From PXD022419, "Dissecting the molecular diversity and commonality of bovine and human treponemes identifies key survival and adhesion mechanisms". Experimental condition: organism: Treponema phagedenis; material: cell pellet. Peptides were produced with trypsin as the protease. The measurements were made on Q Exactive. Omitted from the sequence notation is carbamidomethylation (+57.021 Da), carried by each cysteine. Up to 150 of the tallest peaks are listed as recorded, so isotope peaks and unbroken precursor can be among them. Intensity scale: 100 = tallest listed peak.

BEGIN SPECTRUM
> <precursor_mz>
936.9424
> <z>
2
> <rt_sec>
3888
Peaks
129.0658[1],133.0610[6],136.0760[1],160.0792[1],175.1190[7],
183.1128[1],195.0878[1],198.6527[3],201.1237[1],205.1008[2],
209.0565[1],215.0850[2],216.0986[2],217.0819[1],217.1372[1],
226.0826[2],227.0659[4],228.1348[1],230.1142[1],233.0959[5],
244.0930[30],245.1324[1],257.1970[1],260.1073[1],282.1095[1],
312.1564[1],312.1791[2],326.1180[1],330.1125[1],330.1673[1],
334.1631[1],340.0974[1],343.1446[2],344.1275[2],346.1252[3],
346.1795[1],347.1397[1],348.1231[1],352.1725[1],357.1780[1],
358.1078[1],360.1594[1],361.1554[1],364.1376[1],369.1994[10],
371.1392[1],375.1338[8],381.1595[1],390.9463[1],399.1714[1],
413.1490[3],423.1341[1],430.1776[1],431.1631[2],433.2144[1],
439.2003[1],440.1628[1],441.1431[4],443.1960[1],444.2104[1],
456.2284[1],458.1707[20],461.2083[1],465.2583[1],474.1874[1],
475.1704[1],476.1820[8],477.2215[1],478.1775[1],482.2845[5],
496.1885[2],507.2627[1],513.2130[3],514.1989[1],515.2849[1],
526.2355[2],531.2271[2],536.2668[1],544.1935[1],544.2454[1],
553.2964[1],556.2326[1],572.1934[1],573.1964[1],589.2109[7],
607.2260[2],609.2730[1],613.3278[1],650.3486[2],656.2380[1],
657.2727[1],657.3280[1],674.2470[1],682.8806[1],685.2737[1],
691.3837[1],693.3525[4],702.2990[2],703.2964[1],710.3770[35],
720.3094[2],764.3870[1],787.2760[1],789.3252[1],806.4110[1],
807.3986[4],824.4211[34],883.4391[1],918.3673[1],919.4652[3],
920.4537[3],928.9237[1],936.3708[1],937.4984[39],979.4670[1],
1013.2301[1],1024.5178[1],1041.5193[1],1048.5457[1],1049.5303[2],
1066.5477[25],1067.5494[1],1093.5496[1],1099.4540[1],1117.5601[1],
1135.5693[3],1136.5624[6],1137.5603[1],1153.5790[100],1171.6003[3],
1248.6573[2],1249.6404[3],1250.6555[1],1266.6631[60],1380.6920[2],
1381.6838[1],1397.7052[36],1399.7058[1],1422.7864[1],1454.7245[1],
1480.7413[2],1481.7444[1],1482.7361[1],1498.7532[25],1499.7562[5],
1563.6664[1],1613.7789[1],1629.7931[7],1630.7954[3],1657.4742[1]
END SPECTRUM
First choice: DQMTMLSEINPMLGHR [99%]
Modifications: none; Elemental formula: C77H129N23O25S3; Error: +0.6 ppm; Intensity explained: 81%; Bond coverage: 13 of 15; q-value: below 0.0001
Labelled peaks: y10 (1153.58), y11 (1266.66), y12 (1397.71), y6 (710.38), y7 (824.42), b2 (244.09), y13 (1498.75), y9 (1066.55), b4-H2O (458.17), y3 (369.20), b4 (476.18), b3 (375.13), y14 (1629.79), b5-H2O (589.21), y1 (175.12), y10-NH3 (1136.56), y13+i (1499.76), internal MT (233.10), y4 (482.28), y7-NH3 (807.40), b2-NH3 (227.07), y6-NH3 (693.35), y14+i (1630.80), y11-NH3 (1249.64), internal MTM-H2O (346.13), y10-H2O (1135.57), b5 (607.23), y11-H2O (1248.66), y9-NH3 (1049.53), b6 (720.31), b2-H2O (226.08), internal MT-CO (205.10), y13-H2O (1480.74), b6-H2O (702.30), internal MT-H2O (215.09), internal NPM (343.14), a2 (216.10), y2 (312.18), y9-H2O (1048.55), y5 (613.33), internal LSE-H2O (312.16), internal MTM (364.14), b7-H2O (789.33), internal IN (228.13), internal MLSE (461.21), internal TML (346.18), b3-NH3 (358.11), y13-H2O+2i (1482.74), b6-H2O+i (703.30), y13-H2O+i (1481.74), internal ML (245.13), b8-H2O (918.37), internal PMLGH (536.27), y10-NH3+i (1137.56), internal LS (201.12), internal SEIN (444.21), internal EIN (357.18), y3-NH3 (352.17), internal LSE (330.17), internal QM (260.11), internal ML-CO (217.14), internal SE (217.08), a3 (347.14), internal TMLS (433.21), y9+i (1067.55), internal MTML (477.22), y4-NH3 (465.26), internal GH (195.09), internal LS-H2O (183.11), internal QMT (361.16), internal INPM (456.23)